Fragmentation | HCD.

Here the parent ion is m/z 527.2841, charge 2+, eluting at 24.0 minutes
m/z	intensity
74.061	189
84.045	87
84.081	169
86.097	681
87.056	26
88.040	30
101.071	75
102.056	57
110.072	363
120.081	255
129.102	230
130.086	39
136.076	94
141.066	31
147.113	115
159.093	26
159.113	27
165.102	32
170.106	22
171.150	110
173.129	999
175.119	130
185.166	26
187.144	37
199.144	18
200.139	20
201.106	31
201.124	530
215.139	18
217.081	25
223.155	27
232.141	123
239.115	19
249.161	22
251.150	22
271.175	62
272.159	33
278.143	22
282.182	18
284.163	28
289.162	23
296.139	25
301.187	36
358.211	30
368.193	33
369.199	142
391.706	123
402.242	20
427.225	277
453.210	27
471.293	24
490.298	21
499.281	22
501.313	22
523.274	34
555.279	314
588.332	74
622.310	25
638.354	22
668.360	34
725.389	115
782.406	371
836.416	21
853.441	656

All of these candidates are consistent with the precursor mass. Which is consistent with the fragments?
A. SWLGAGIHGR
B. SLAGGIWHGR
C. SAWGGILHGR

Select B (SLAGGIWHGR). Compare the matched b and y ions: 3 for A, 13 for B and 3 for C.

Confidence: 0.99
Fragment assignments: 86.097 (Imm-L/I), 110.072 (Imm-H), 159.093 (Imm-W), 173.129 (a2), 175.119 (y1), 201.124 (b2), 232.141 (y2), 272.159 (b3), 368.193 (b5-H2O), 369.199 (y3), 391.706 (y7++), 427.225 (y8++), 471.293 (a6), 499.281 (b6), 555.279 (y4), 668.360 (y5), 725.389 (y6), 782.406 (y7), 836.416 (y8-NH3), 853.441 (y8)